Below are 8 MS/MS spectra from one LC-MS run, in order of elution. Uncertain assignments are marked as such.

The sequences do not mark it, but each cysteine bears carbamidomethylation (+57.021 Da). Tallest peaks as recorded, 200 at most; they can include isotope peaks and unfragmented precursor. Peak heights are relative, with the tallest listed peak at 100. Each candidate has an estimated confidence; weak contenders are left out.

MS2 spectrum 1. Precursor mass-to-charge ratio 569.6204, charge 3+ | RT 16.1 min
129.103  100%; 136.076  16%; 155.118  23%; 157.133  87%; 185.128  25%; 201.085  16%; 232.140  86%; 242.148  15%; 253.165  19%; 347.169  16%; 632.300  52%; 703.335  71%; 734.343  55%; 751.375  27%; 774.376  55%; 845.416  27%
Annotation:
ion	m/z
y2 +GR	232.140
y3 +D	347.169
y6 +AVD	632.300
y7 +A	703.335
y8 +A	774.376
y9 +A	845.416
b6	734.343
b2-17	253.165
internal-AAV	242.148
imm(Y)	136.076
Peptide call: LREGYDKAAAAVDDGR
Estimated probability: 90%
Lower-ranked matches: none
Modified residues: none
Calculated monoisotopic mass: 1705.8384 Da
Precursor mass error: +0.6 ppm
Cleavages seen: 7 of 15
Precursor neutral mass: 1705.839 Da

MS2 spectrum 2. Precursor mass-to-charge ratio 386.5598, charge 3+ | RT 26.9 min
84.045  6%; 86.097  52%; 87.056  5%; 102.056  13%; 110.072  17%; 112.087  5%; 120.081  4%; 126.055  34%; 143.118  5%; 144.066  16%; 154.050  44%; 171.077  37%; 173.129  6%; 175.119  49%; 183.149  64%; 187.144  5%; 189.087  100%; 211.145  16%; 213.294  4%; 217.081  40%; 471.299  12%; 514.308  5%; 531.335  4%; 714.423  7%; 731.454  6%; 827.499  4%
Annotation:
ion	m/z
y1 +R	175.119
y4 +SIR	531.335
y6 +TV	731.454
y8^2+ +PL	471.299
b2 +SE	217.081
y4-17	514.308
y6-17	714.423
a2	189.087
internal-PL-28	183.149
internal-PL	211.145
imm(E-18)	84.045
imm(L/I)	86.097
imm(E)	102.056
imm(R-17)	112.087
Peptide call: SEPLTVSIRR
Estimated probability: 90%
Lower-ranked matches: none
Modified residues: none
Calculated monoisotopic mass: 1156.6564 Da
Precursor mass error: +1.0 ppm
Cleavages seen: 4 of 9
Precursor neutral mass: 1156.658 Da

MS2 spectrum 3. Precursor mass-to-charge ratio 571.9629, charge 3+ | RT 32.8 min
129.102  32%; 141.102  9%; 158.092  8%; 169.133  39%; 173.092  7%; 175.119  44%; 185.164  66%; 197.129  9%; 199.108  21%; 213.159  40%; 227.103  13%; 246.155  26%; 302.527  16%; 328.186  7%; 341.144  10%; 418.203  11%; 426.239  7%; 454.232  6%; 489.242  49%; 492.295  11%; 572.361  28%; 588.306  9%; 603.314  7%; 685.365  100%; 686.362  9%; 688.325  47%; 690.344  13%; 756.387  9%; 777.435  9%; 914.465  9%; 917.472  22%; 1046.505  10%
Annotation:
ion	m/z
y1 +R	175.119
y4 +GGE	418.203
y5 +A	489.242
y6 +V	588.306
y7 +P	685.365
y8 +A	756.387
y10 +AS	914.465
b2 +VL	213.159
y1-17	158.092
a2	185.164
internal-PV-28	169.133
internal-AT	173.092
internal-PV	197.129
y7 iso1	686.362
Peptide call: VLAGATDTAASAPVAGGER
Estimated probability: 90%
Lower-ranked matches: none
Modified residues: none
Calculated monoisotopic mass: 1712.8693 Da
Precursor mass error: -1.4 ppm
Cleavages seen: 8 of 18
Precursor neutral mass: 1712.867 Da

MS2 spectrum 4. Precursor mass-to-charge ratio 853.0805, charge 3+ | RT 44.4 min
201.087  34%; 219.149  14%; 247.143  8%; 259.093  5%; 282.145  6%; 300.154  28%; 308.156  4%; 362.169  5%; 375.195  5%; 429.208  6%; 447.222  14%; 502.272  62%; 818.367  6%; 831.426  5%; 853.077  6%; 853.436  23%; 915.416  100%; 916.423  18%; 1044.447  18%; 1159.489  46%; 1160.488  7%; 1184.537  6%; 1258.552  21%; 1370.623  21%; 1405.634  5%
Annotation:
ion	m/z
y4	502.272
y7 +ITD	831.426
b2 +EE	259.093
b11	1184.537
b13 +AD	1370.623
y5-18^2+	300.154
p^3+	853.077
Peptide call: EEVAAQRAEAEADAERITDQAQR
Estimated probability: 60%
Lower-ranked matches: none
Precursor neutral mass: 2556.220 Da
Another precursor seems to contribute: EAVFVDEPGPSSDEAR [z=2] - b2 201.087, y3 375.195, b4 447.222, y8 818.367, y9 915.416, y11 1159.489, y12 1258.552

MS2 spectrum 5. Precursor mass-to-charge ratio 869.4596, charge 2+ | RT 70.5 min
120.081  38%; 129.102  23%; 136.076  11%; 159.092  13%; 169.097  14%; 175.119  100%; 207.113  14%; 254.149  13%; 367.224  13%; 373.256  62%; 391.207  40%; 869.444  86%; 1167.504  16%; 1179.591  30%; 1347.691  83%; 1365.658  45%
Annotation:
ion	m/z
y1 +R	175.119
y3 +VV	373.256
y13	1347.691
b3 +SFR	391.207
b13	1365.658
a2	207.113
internal-PA	169.097
imm(F)	120.081
Peptide call: SFRPAPASAFAFDVVR
Estimated probability: 60%
Lower-ranked matches: none
Precursor neutral mass: 1736.905 Da

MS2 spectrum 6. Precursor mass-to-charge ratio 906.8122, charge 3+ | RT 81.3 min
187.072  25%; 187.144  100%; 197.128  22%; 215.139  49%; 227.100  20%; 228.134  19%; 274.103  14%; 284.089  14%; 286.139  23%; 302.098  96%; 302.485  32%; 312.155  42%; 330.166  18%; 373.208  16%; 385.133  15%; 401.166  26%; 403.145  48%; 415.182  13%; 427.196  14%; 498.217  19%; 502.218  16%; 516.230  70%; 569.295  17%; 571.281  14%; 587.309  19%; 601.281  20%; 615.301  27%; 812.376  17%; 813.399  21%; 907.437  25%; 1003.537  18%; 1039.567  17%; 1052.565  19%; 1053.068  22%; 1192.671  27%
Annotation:
ion	m/z
y11	1192.671
y20^2+	1052.565
b2 +LT	215.139
b3 +D	330.166
b5 +GE	516.230
b6 +V	615.301
b2-18	197.128
b3-18	312.155
b5-18	498.217
a2	187.144
internal-GE	187.072
internal-TDG	274.103
internal-DGE-18	284.089
internal-GEV	286.139
internal-DGE	302.098
internal-DGEV	401.166
internal-TDGE	403.145
y20^2+ iso1	1053.068
Peptide call: LTDGEVVVDEIAVADAHPLGARPFAR
Estimated probability: 60%
Lower-ranked matches: none
Precursor neutral mass: 2717.415 Da

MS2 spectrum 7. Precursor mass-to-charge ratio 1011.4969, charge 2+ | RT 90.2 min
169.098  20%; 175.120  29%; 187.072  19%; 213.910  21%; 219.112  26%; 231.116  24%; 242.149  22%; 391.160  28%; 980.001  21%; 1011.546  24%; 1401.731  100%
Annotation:
ion	m/z
y1 +R	175.120
y12	1401.731
b2 +MV	231.116
internal-FA	219.112
internal-FQD	391.160
Peptide call: MVFQDPFASLNPYHSIR
Estimated probability: 60%
Lower-ranked matches: none
Precursor neutral mass: 2020.979 Da

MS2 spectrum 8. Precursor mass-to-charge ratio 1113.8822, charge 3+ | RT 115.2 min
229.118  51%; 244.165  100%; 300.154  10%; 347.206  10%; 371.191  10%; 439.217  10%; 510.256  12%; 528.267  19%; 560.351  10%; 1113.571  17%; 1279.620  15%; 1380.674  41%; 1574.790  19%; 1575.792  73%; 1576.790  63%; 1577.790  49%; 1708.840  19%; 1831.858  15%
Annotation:
ion	m/z
y2 +PK	244.165
y11	1279.620
y12 +T	1380.674
b2 +EV	229.118
b5 +LDA	528.267
b17	1831.858
b4-18	439.217
b5-18	510.256
internal-LDA	300.154
Peptide call: EVLDAIGDAGYRDVEEVKTAEEDLMFSLPK
Estimated probability: 60%
Lower-ranked matches: none
Precursor neutral mass: 3338.625 Da

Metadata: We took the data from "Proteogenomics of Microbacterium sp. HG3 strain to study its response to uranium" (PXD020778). The sample was obtained from Microbacterium sp. The study examines the proteome of Microbacterium sp. HG3 exposed to 10 µM uranyl nitrate compared with unexposed control cultures. Samples were taken 30 min, 4 h and 24 h after exposure, and spectra were searched against a protein database derived from the strain's complete genome. Recorded for this sample: strain: HG3. Peptides were generated by digestion with trypsin. Analysis was carried out on Q Exactive HF.